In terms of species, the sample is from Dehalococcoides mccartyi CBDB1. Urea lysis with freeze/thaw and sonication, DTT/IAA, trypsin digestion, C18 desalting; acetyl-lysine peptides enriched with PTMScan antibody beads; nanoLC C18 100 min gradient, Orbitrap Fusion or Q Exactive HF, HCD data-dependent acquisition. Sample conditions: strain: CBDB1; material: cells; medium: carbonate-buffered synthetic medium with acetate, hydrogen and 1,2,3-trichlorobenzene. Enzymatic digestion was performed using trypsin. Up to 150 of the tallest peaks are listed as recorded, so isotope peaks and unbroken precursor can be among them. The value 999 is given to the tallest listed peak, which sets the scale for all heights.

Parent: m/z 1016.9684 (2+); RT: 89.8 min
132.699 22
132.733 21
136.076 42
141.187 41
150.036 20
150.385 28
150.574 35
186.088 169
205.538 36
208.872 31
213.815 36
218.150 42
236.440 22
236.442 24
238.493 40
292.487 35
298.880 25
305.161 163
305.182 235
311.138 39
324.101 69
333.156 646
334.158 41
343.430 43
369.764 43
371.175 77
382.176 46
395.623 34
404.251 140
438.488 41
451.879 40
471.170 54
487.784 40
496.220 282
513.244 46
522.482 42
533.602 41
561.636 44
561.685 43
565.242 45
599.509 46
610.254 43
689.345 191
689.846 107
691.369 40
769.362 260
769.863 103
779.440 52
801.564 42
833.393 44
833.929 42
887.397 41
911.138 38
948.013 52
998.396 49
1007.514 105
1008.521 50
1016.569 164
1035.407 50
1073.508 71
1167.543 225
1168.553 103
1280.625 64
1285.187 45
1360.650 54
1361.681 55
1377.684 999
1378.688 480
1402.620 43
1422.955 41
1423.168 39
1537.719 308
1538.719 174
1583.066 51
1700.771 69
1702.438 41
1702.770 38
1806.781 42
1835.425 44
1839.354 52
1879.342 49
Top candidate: (carb)-AAFYC(cam)PIC(cam)NNEFVVSAK
How sure: 0.85
Modifications: carbamylation on the N-terminus, carbamidomethylation on C5 and carbamidomethylation on C8 | Elemental formula: C90H133N23O27S2 | Precursor error: +2.0 ppm | Share of listed intensity explained: 71% | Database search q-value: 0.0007 | Protein: Uncharacterized protein (cbdbA982, A0A916KML8) | Neutral mass: 2031.922 Da
Annotation:
| m/z | ion |
|---|---|
| 1377.684 | y12 |
| 333.156 | b3 |
| 1378.688 | y12 iso1 |
| 1537.719 | y13 |
| 496.220 | b4 |
| 769.362 | y13²⁺ |
| 305.182 | y3 |
| 1167.543 | y10 |
| 689.345 | y12²⁺ |
| 1538.719 | y13 iso1 |
| 186.088 | b2 |
| 305.161 | a3 |
| 404.251 | y4 |
| 689.846 | y12²⁺ iso1 |
| 1007.514 | y9 |
| 769.863 | y13²⁺ iso1 |
| 1168.553 | y10 iso1 |
| 371.175 | internal-C(cam)PI |
| 324.101 | internal-YC(cam) |
| 1700.771 | y14 |
| 1280.625 | y11 |
| 471.170 | internal-FYC(cam) |
| 1360.650 | y12-NH3 |
| 1008.521 | y9 iso1 |
| 382.176 | internal-AFY |
| 136.076 | imm(Y) |
| 218.150 | y2 |
| 334.158 | b3 iso1 |
| 311.138 | internal-FY |